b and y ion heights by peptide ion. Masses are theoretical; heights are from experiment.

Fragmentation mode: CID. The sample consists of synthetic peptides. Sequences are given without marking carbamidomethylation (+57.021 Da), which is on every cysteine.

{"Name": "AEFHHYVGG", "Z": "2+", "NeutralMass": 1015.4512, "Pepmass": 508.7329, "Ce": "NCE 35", "moz": [201.087,232.129,393.172,395.193,408.693,442.706,471.217,473.214,485.214,532.251,622.273,669.310,785.337,816.379,884.405], "RelativeIntensity": [5.0,5.0,33.0,4.0,34.0,100.0,48.0,6.0,6.0,6.0,9.0,8.0,23.0,13.0,12.0], "annotation": ["b2","y3","b6 2+","y4","y7 2+","b7 2+","b8 2+","y8 2+","b4","y5","b5","y6","b6","y7","b7"]}

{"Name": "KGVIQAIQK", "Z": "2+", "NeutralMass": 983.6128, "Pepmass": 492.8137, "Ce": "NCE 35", "moz": [147.113,186.124,275.171,285.192,294.179,299.190,350.721,388.255,398.276,400.255,419.761,428.766,459.293,526.335,587.351,597.372,700.435,710.456,799.504,838.515,856.525], "RelativeIntensity": [4.0,3.0,11.0,4.0,4.0,5.0,4.0,11.0,14.0,5.0,9.0,10.0,27.0,9.0,25.0,24.0,33.0,41.0,14.0,35.0,100.0], "annotation": ["y1","b2","y2","b3","y5 2+","b6 2+","y6 2+","y3","b4","y7 2+","b8 2+","y8 2+","y4","b5","y5","b6","y6","b7","y7","b8","y8"]}

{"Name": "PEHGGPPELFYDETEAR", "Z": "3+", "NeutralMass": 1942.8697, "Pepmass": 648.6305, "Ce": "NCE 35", "moz": [211.095,227.103,246.156,288.132,303.148,336.659,360.662,364.162,375.199,401.180,421.183,442.193,457.722,476.246,478.204,515.727,531.256,572.269,575.257,605.289,612.788,636.791,670.301,672.310,685.317,720.316,733.844,734.823,762.354,785.346,790.865,801.353,849.868,859.394,883.379,885.386,914.437,923.916,1030.448,1061.505,1143.532,1224.568], "RelativeIntensity": [2.0,3.0,9.0,3.0,1.0,4.0,1.0,3.0,11.0,18.0,3.0,13.0,52.0,25.0,7.0,28.0,60.0,17.0,13.0,35.0,34.0,39.0,29.0,5.0,11.0,92.0,6.0,17.0,6.0,18.0,7.0,35.0,20.0,8.0,100.0,16.0,34.0,5.0,28.0,21.0,3.0,2.0], "annotation": ["b4 2+","b2","y2","b6 2+","y5 2+","b7 2+","y6 2+","b3","y3","b8 2+","b4","y7 2+","b9 2+","y4","b5","y8 2+","b10 2+","y9 2+","b6","y5","b11 2+","y10 2+","b12 2+","b7","y11 2+","y6","y12 2+","b13 2+","y13 2+","b14 2+","y14 2+","b8","b15 2+","y15 2+","y7","b16 2+","b9","y16 2+","y8","b10","y9","b11"]}

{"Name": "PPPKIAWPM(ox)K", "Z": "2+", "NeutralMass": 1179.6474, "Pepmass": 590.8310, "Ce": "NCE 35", "moz": [195.113,391.201,420.261,445.252,493.778,517.778,533.345,542.305,577.280,604.382,648.317,761.401,790.461,889.496,986.549,1034.549,1083.602], "RelativeIntensity": [3.2,20.6,4.8,3.2,36.5,6.3,7.9,100.0,7.9,4.8,7.9,9.5,23.8,1.6,28.6,3.2,4.8], "annotation": ["b2","y3","b4","y7 2+","y8 2+","b9 2+","b5","y9 2+","y4","b6","y5","y6","b7","y7","y8","b9","y9"]}

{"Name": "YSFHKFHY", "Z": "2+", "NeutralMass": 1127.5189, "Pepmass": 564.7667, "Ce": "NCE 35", "moz": [182.081,251.103,268.119,319.140,366.185,398.171,439.719,466.208,474.230,483.235,535.230,594.303,663.325,731.362,810.393,878.431,947.452,965.463], "RelativeIntensity": [2.0,4.0,1.0,9.0,6.0,1.0,30.0,10.0,100.0,82.0,9.0,14.0,8.0,20.0,8.0,9.0,5.0,4.0], "annotation": ["y1","b2","b4 2+","y2","y5 2+","b3","y6 2+","y3","b7 2+","y7 2+","b4","y4","b5","y5","b6","y6","b7","y7"]}

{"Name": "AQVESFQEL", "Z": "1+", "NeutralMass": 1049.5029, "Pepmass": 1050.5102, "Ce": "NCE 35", "moz": [389.203,428.214,515.246,536.271,623.304,662.314,752.346,790.373,851.415,919.416,979.473], "RelativeIntensity": [5.0,5.0,15.0,4.0,10.0,25.0,10.0,34.0,15.0,100.0,2.0], "annotation": ["y3","b4","b5","y4","y5","b6","y6","b7","y7","b8","y8"]}

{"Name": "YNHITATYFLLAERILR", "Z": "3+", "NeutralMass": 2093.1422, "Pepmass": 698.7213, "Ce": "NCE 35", "moz": [278.114,279.198,415.172,482.730,528.257,557.388,612.806,629.304,647.388,669.348,733.430,783.954,801.389,840.496,909.025,960.523,966.047], "RelativeIntensity": [2.0,3.0,12.0,3.0,7.0,1.0,2.0,2.0,2.0,2.0,12.0,100.0,3.0,66.0,34.0,2.0,2.0], "annotation": ["b2","y4 2+","b3","b8 2+","b4","y4","b10 2+","b5","y10 2+","b11 2+","y12 2+","y13 2+","b7","y14 2+","y15 2+","b16 2+","y16 2+"]}

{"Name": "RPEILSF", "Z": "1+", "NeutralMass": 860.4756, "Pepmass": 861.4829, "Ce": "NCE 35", "moz": [254.161,366.202,383.204,479.286,496.288,608.329,609.372,696.404,705.382], "RelativeIntensity": [33.0,25.0,34.0,8.0,18.0,1.0,37.0,100.0,24.0], "annotation": ["b2","y3","b3","y4","b4","y5","b5","b6","y6"]}

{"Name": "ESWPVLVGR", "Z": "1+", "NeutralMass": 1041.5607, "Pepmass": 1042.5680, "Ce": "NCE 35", "moz": [331.209,444.293,500.214,599.282,640.414,712.366,811.435,826.493,913.525], "RelativeIntensity": [1.0,4.0,1.0,2.0,14.0,2.0,3.0,10.0,100.0], "annotation": ["y3","y4","b4","b5","y6","b6","b7","y7","y8"]}